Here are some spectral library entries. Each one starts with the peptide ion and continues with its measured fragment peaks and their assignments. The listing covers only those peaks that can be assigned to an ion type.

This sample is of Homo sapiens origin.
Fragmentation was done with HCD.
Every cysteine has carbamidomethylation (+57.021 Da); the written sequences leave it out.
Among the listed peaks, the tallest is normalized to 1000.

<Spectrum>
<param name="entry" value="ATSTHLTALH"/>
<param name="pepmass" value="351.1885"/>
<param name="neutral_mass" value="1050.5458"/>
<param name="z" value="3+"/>
<mz_array>110.07 145.10 155.08 156.08 161.09 173.09 189.09 239.11 251.15 268.17 269.16 286.18 308.14 326.14 337.19 340.20 346.20 396.72 423.23 439.23 440.24 441.24 536.32 554.33 593.30 611.32 691.39 712.36</mz_array>
<intensity_array>631 200 27 1000 35 100 25 76 178 65 120 25 43 76 32 59 269 49 80 23 62 205 115 179 65 49 40 24</intensity_array>
<ion>"immonium H" "a2" "b2-H2O" "y1" "int. TS-CO" "b2" "int. TS" "int. TH" "y2-H2O" "int. LTA-H2O" "y2" "int. LTA" "int. STH-H2O" "int. STH" "y6-H2O²⁺" "y3" "y6²⁺" "y7²⁺" "y4-H2O" "int. STHL" "y8²⁺" "y4" "y5-H2O" "y5" "b6-H2O" "b6" "y6" "b7"</ion>
</Spectrum>
Estimated probability: 99%

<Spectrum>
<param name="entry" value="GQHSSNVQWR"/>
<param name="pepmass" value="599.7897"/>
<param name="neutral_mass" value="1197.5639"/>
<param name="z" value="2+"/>
<mz_array>110.07 169.06 175.12 186.09 225.10 305.14 323.15 361.20 410.18 489.25 498.24 507.25 562.77 588.33 590.78 591.28 702.37 789.40 858.42 876.43 1013.49</mz_array>
<intensity_array>384 79 67 42 99 158 176 40 72 85 383 724 35 79 113 120 107 337 41 1000 284</intensity_array>
<ion>"immonium H" "b2-NH3" "y1" "b2" "int. HS" "b3-H2O" "b3" "y2" "b4" "y3" "y8-H2O²⁺" "y8²⁺" "y9-NH3²⁺" "y4" "precursor-H2O²⁺" "precursor-NH3²⁺" "y5" "y6" "y7-H2O" "y7" "y8"</ion>
</Spectrum>
Estimated probability: 99%

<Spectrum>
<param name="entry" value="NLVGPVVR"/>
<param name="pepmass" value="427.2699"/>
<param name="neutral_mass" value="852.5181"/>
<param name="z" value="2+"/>
<mz_array>155.08 175.12 200.14 228.14 235.66 254.15 257.16 274.19 309.19 310.18 327.21 353.22 373.26 453.29 470.31 510.31 527.33 609.37 626.40 739.49</mz_array>
<intensity_array>12 88 718 233 36 25 22 17 26 29 110 23 17 19 124 41 794 30 1000 16</intensity_array>
<ion>"int. GP" "y1" "a2" "b2" "y4²⁺" "int. VGP" "y2-NH3" "y2" "b3-H2O" "b3-NH3" "b3" "int. VGPV" "y3" "y4-NH3" "y4" "y5-NH3" "y5" "y6-NH3" "y6" "y7"</ion>
</Spectrum>
Estimated probability: 99%